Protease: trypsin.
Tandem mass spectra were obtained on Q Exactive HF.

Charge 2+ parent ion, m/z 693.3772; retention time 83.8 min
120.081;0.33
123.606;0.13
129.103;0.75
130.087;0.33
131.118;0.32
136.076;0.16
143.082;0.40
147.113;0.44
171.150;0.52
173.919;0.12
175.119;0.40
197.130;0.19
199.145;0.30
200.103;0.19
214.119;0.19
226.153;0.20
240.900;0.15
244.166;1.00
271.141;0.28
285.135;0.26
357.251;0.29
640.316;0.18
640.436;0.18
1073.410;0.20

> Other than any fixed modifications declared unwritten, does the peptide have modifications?
Affirmative: oxidation on M7.

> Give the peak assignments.
147.113 y1 | 244.166 y2 | 357.251 y3 | 640.436 y6 | 143.082 b2 | 214.119 b3 | 271.141 b4 | 129.103 y1-18 | 130.087 y1-17 | 200.103 internal AAG

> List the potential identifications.
1. AAAGVNM(ox)DLGLLPK (confidence 99%)

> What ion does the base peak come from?
The identity of the m/z 244.166 peak is y2: the last 2 residues (PK), charge 1+.